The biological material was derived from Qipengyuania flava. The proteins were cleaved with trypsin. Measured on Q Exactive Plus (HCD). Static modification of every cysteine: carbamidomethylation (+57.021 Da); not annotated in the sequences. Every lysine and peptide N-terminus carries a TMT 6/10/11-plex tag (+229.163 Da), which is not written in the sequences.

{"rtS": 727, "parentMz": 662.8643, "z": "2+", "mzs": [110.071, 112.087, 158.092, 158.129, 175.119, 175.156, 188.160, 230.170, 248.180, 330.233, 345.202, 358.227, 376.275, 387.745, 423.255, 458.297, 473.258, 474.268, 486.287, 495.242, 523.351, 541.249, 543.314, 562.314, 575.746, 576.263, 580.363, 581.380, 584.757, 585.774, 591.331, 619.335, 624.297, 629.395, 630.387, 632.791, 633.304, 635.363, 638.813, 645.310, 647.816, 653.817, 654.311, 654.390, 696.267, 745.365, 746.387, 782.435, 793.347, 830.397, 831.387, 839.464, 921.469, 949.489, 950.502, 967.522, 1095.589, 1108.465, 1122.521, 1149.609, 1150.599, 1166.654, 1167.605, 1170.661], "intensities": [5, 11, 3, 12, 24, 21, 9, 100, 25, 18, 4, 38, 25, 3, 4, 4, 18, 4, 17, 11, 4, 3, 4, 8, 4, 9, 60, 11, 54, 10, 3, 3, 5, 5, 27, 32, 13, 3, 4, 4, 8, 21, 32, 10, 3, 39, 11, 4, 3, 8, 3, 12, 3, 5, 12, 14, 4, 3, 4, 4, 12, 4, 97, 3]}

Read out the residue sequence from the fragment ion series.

With a charge of 2+, the precursor at m/z 662.8643 amounts to 1323.714 Da as a neutral molecule.

y series read C-terminus first; origin at water plus a proton (19.018):
y1 376.275: +357.257 = K(+229.16)
y2 523.351: +147.076 = F
y3 580.363: +57.012 = G
y5 782.435: +202.072 = perhaps A + M, or D + S (order unknown)
y7 967.522: +185.087 = perhaps A + N, or G + Q (order unknown)
From the last y ion to the whole peptide (MH+): 357.20 = Q with the terminal +229.16

The b-ion series, read from the N-terminus, with a start of 1.007 (one proton):
b1 358.227: +357.220 = Q with the terminal +229.16
b2 486.287: +128.060 = Q
b3 543.314: +57.027 = G
b5 745.365: +202.051 = perhaps D + S (order unknown)
Remainder from the last b ion to MH+ minus water: 561.35 = a gap that this step does not resolve

That gives QQG[202.051 Da]GFK; these steps do not settle the rest.

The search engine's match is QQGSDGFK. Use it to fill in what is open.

202.051 = SD (calculated 202.059)
Whole peptide: calculated 1323.719 Da, measured 1323.714.

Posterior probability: 0.98
Assignments:
mz,ion
230.170,intact tag
330.233,a1
358.227,b1
376.275,y1
458.297,a2
486.287,b2
523.351,y2
543.314,b3
580.363,y3
745.365,b5
782.435,y5
949.489,y7-H2O
967.522,y7